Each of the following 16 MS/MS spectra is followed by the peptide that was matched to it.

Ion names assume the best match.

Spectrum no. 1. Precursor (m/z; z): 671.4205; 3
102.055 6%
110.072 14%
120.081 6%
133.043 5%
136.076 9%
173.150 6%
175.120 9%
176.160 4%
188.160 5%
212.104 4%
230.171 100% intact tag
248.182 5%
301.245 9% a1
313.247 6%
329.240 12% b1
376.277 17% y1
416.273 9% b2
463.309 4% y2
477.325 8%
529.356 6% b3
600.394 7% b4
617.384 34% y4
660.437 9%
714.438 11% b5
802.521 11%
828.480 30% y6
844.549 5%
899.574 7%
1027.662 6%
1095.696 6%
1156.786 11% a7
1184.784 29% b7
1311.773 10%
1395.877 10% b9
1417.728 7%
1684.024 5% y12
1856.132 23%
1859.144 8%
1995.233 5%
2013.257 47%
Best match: [+229.1629]-VSLANLK[+229.1629]PNPGSK[+229.1629] (very high, 99%)
Elemental formula: C82[13C]12H161N20[15N]3O24
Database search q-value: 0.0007

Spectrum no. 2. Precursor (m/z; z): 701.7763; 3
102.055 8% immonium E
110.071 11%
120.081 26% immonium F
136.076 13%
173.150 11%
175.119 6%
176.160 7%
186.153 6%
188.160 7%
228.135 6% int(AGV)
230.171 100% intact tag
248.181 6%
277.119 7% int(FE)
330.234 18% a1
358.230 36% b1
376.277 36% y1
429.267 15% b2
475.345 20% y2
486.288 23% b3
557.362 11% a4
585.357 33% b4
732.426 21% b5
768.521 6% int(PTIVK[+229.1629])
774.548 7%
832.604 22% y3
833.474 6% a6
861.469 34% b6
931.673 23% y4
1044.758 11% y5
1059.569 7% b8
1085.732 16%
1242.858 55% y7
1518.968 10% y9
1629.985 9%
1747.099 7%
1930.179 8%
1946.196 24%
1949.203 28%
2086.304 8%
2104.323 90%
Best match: [+229.1629]-QAGVFEPTIVK[+229.1629]VK[+229.1629] (very high, 99%)
Elemental formula: C90[13C]12H170N19[15N]3O24
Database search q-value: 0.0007

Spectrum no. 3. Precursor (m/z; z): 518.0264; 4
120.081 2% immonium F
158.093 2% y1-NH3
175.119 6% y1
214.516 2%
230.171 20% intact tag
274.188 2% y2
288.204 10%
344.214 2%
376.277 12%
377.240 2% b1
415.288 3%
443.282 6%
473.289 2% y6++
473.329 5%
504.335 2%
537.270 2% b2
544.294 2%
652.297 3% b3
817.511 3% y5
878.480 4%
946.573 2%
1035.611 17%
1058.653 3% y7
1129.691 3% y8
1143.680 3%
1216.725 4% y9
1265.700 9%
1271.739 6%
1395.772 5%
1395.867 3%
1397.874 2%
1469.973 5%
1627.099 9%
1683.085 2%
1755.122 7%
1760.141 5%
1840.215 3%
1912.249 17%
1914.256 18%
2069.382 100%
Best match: [+229.1629]-FC[+57.0215]DNSSAIQGK[+229.1629]EVR (high, 90%)
Elemental formula: C82[13C]8H147N23[15N]2O28S
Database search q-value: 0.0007

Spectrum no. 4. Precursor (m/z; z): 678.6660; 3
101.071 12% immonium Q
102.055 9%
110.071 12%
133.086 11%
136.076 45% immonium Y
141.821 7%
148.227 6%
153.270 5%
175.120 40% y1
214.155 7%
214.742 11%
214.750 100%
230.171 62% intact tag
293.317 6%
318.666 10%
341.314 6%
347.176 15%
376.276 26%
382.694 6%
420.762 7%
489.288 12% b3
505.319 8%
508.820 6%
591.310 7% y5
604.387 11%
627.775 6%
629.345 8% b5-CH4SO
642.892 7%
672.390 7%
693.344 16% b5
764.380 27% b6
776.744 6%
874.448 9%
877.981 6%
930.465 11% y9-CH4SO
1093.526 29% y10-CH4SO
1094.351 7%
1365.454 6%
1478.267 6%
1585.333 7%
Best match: [+229.1629]-TTGM[+15.9949]GAIYGM[+15.9949]AQTTVDR (high, 90%)
Elemental formula: C81[13C]4H141N22[15N]O30S2
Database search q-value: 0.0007

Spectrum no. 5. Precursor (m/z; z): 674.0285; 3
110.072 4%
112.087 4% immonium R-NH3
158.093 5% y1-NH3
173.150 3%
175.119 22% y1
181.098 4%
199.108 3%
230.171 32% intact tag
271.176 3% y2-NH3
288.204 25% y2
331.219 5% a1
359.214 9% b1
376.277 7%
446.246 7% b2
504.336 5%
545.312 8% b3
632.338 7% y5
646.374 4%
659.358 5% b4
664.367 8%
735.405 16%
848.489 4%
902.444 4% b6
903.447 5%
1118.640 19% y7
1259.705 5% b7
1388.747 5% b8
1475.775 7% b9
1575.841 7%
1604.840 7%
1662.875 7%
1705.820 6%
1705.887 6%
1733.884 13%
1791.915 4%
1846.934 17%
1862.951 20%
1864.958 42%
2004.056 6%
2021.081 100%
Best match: [+229.1629]-ESVNQDK[+229.1629]ESQELR (very high, 99%)
Elemental formula: C78[13C]8H144N22[15N]2O31
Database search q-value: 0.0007

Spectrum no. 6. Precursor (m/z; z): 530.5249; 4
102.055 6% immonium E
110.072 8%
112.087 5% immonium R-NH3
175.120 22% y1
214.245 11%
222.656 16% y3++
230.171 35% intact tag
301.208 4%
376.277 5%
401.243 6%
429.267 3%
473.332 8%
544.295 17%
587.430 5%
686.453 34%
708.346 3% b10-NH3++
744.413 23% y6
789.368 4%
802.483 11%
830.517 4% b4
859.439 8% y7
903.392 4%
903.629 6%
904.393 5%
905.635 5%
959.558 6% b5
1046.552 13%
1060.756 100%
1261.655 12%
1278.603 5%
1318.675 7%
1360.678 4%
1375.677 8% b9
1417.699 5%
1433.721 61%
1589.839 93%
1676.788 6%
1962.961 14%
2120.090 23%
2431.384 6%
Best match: [+229.1629]-GGEK[+229.1629]EEGDDGQDLRR (high, 90%)
Elemental formula: C80[13C]8H145N25[15N]2O33
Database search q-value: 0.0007

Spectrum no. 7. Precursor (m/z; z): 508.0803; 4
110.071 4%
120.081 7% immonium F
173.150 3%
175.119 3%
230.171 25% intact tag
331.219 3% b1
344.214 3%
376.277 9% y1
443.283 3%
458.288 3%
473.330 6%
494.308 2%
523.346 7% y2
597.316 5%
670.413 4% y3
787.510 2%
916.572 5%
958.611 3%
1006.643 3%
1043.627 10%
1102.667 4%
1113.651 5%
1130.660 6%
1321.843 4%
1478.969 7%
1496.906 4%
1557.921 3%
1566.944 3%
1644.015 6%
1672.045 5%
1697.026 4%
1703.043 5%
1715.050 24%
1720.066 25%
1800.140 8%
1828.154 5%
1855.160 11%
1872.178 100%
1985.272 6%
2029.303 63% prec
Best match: [+229.1629]-TVK[+229.1629]K[+229.1629]NTFFK[+229.1629] (high, 90%)
Elemental formula: C85[13C]16H165N17[15N]4O21
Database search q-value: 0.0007

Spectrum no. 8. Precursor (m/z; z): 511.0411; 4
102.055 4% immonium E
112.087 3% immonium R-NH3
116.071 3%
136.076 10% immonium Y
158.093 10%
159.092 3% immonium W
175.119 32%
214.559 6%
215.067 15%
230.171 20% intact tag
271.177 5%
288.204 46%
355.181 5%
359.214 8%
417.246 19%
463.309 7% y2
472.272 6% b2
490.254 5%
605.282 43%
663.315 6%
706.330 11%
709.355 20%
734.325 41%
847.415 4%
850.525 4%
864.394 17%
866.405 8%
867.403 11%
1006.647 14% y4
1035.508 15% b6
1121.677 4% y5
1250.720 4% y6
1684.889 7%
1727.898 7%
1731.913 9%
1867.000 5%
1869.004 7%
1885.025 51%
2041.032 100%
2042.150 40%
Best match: [+229.1629]-NQYREDWK[+229.1629]SK[+229.1629] (high, 90%)
Elemental formula: C83[13C]12H148N21[15N]3O25
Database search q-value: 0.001

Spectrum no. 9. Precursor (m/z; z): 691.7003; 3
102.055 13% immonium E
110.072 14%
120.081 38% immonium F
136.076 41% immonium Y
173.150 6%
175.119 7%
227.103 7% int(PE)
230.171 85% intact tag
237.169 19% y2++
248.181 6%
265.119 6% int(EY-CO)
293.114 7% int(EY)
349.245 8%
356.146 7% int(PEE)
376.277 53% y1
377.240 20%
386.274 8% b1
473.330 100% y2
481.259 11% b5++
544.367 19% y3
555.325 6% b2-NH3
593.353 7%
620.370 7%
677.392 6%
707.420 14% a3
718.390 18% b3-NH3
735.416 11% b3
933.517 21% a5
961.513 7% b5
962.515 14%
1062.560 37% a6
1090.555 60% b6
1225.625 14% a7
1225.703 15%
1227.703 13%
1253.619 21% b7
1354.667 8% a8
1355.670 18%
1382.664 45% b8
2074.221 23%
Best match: [+229.1629]-RWYPEEYEFAPK[+229.1629] (very high, 99%)
Elemental formula: C94[13C]8H143N19[15N]2O25
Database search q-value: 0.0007

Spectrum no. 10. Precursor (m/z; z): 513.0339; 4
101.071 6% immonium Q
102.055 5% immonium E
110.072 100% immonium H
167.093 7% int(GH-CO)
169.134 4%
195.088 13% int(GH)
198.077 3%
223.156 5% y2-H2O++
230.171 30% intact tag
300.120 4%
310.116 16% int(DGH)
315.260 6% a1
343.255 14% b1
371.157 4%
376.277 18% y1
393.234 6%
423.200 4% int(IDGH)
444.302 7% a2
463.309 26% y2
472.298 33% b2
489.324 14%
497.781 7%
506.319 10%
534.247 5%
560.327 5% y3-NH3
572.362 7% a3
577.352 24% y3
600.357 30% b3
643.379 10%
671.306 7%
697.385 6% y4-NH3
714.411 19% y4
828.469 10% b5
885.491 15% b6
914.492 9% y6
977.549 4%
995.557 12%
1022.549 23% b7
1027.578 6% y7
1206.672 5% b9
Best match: [+229.1629]-LEQIDGHIAEHNSK[+229.1629] (very high, 99%)
Elemental formula: C83[13C]8H147N23[15N]2O28
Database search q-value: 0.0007

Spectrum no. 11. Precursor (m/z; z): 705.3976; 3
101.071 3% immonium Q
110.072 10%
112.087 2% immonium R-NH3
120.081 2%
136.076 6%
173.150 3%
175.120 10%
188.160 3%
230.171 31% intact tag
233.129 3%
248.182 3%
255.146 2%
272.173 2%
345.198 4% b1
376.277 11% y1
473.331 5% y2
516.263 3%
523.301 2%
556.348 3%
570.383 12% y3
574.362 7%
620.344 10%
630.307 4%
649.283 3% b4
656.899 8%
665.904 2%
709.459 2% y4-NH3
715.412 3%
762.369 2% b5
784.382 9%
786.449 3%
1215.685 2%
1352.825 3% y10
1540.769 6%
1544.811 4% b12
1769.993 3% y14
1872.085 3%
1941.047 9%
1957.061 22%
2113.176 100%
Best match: [+229.1629]-DC[+57.0215]GSLNGTQILRPPK[+229.1629] (high, 90%)
Elemental formula: C85[13C]8H158N24[15N]2O27S
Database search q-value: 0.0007

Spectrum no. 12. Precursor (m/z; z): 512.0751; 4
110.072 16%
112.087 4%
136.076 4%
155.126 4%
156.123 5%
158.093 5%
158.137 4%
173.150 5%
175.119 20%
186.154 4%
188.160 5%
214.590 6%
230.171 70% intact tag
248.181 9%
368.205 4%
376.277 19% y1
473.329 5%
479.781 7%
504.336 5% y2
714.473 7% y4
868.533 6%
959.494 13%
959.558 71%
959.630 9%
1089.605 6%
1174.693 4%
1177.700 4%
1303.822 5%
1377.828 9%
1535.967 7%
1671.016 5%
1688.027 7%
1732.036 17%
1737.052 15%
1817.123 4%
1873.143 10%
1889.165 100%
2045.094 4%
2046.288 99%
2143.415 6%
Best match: [+229.1629]-K[+229.1629]EEEK[+229.1629]PLQK[+229.1629] (high, 90%)
Elemental formula: C81[13C]16H165N17[15N]4O25
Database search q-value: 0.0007

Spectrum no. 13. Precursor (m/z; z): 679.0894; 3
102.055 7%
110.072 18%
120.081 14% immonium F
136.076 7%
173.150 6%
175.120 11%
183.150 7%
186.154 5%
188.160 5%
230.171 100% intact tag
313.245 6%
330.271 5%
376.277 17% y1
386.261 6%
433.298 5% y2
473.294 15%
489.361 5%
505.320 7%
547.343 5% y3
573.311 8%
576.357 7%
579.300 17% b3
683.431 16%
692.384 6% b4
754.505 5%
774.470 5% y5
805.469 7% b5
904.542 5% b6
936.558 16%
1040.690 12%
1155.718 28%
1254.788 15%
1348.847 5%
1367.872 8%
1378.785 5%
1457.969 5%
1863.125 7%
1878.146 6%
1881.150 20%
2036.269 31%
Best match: [+229.1629]-SFDLLVK[+229.1629]NLNGK[+229.1629] (very high, 99%)
Elemental formula: C85[13C]12H162N19[15N]3O24
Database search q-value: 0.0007

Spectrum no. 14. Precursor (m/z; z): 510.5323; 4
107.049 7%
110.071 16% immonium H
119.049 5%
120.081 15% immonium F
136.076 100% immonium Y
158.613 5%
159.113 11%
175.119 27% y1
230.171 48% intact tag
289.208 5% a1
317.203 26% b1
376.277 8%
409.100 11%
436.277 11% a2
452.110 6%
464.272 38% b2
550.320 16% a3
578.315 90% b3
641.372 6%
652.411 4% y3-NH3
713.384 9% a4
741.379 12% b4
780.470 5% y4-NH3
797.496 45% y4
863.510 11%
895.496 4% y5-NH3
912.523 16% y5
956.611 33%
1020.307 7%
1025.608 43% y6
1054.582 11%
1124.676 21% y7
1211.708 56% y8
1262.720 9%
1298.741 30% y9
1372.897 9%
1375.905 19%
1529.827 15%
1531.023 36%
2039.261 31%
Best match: [+229.1629]-SFNYSSVLDQHK[+229.1629]R (very high, 99%)
Elemental formula: C85[13C]8H145N23[15N]2O26
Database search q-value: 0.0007

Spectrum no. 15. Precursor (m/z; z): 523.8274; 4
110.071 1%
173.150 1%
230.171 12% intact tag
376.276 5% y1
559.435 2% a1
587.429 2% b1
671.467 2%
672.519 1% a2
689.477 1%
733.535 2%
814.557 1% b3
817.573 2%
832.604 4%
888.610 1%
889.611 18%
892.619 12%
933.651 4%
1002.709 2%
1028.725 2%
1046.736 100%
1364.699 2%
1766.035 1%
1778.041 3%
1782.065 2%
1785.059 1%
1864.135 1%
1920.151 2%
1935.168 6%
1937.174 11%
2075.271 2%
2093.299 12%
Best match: [+229.1629]-K[+229.1629]INQNSSK[+229.1629]EK[+229.1629] (high, 90%)
Elemental formula: C80[13C]16H166N20[15N]4O26
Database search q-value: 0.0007

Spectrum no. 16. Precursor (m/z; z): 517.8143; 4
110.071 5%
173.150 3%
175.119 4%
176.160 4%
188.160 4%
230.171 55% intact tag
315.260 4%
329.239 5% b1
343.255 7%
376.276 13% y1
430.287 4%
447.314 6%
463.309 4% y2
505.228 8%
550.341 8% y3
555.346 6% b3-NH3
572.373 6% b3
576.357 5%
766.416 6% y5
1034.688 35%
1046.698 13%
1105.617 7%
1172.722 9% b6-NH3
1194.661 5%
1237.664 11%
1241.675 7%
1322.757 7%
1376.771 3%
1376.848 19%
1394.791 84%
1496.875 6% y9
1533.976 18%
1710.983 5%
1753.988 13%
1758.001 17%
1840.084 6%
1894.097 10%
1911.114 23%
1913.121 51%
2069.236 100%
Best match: [+229.1629]-VSRPYK[+229.1629]ISESSK[+229.1629] (high, 90%)
Elemental formula: C84[13C]12H161N20[15N]3O26
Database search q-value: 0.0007

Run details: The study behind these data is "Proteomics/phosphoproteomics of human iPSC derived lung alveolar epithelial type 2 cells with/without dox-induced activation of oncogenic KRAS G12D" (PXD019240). This one is from Homo sapiens. The enzyme used for digestion was trypsin. Acquisition instrument: Q Exactive HF-X. Peaks come from MaxQuant's processed lists, in which most multiply charged fragments are given as 1+.